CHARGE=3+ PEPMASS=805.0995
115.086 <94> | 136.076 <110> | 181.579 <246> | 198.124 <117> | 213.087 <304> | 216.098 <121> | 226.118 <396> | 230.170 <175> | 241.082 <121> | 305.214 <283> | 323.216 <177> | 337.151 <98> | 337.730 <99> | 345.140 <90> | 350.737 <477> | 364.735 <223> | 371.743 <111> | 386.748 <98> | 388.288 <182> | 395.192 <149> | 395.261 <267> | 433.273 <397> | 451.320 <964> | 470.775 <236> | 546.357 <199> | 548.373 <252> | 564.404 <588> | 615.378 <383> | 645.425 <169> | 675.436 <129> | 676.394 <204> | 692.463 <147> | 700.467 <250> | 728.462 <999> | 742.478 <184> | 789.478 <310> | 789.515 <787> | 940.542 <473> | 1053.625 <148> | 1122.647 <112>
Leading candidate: (+304.21)-QIS(+79.97)LPDLSQEEPQLK(+304.21)
Confidence: 99%
Modified residues: a TMTpro tag on the N-terminus, phosphorylation on S3 and a TMTpro tag on K15; Elemental formula: C91[13C]14H176N21[15N]4O36P; Calculated mass: 2412.2799 Da; Precursor error: -1.3 ppm; Matched intensity: 63%; From protein: Mitochondrial fission regulator 1 (MTFR1, Q15390); Location: 117-131; Organism: Homo sapiens
Fragment matches:
451.32 → y1
564.40 → y2
692.46 → y3
789.52 → y4
395.26 → y4 2+
433.27 → b1
546.36 → b2
675.44 → y3-NH3
386.75 → y4-NH3 2+
615.38 → b3-H3PO4
728.46 → b4-H3PO4
940.54 → b6-H3PO4
1053.63 → b7-H3PO4
198.12 → int(PQ-CO)
213.09 → int(PD)
216.10 → int(SQ)
226.12 → int(PQ)
345.14 → int(SQE)
305.21 → whole tag

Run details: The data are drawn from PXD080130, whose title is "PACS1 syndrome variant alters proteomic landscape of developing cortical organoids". Organism: Homo sapiens. Conditions of this sample: material: cortical organoids. The peptides come from proteins digested with trypsin. Acquisition details: instrument Orbitrap Fusion Lumos, fragmentation HCD.